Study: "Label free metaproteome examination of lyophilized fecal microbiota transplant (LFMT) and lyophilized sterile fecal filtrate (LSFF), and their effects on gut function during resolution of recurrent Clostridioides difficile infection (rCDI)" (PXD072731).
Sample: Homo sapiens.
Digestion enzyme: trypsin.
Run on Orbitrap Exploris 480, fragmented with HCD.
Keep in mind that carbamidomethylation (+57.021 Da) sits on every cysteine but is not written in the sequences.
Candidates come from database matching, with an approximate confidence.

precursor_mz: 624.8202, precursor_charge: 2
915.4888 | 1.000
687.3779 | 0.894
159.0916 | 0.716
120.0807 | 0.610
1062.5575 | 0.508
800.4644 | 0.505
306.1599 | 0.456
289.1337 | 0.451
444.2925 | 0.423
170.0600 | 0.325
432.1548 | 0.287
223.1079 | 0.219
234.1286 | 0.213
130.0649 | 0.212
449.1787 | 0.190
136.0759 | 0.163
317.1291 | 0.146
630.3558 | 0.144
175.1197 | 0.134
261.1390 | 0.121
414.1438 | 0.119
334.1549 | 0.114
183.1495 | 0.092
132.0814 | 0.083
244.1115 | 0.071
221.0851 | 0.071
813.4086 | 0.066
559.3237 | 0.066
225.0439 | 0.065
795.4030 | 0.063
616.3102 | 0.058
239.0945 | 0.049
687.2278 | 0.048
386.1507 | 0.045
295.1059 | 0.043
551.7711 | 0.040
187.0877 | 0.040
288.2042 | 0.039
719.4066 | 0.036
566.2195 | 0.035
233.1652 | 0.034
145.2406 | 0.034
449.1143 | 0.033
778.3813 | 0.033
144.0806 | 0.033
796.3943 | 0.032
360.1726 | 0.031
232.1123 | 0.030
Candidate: WFDIGADGVIR
Assignment confidence: almost certain
Mods: none | Formula: C58H85N15O16 | Precursor mass error: -3.2 ppm | Intensity explained: 64% | Bond coverage: 9 of 10 | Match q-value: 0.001 | From protein: Cadherin-related family member 2 (CDHR2, Q9BYE9) | Protein's organism: Homo sapiens | Cleavage: one end was not made by the enzyme | Order not shown by the fragments: G8-V9
What each peak is: {"y1": 175.1197, "y2": 288.2042, "y4": 444.2925, "y5": 559.3237, "y6": 630.3558, "y7": 687.3779, "y8": 800.4644, "y9": 915.4888, "y10": 1062.5575, "b2": 334.1549, "b3": 449.1787, "a2": 306.1599, "p-NH3++": 616.3102, "imm(F)": 120.0807, "imm(W)": 159.0916}